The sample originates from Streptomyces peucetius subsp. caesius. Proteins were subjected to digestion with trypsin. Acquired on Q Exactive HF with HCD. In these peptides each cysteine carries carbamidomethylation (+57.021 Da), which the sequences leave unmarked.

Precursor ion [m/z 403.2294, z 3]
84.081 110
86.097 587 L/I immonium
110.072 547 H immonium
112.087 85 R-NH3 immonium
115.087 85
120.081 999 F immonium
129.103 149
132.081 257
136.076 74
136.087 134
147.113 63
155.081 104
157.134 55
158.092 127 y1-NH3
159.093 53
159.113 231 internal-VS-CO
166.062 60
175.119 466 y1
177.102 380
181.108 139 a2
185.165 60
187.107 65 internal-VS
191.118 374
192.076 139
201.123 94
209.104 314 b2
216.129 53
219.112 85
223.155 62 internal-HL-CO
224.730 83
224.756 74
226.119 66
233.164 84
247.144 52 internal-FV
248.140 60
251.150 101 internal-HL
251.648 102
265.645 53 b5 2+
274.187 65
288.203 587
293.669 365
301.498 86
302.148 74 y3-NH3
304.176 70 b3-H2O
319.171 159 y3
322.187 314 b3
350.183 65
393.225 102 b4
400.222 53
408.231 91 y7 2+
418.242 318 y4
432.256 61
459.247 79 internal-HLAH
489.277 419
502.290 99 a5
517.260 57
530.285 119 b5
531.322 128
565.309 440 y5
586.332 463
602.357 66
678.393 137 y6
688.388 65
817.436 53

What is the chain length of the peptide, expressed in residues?
11 amino acid residues.

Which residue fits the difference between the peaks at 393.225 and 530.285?
The two peaks differ by 137.060; this matches histidine (H), residue mass 137.059.

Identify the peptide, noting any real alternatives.
AHLAHLFVSGR
Certainty: 0.99

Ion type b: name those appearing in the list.
b2, b3, b4 and b5.

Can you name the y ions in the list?
y1, y3, y4, y5, y6 and y7.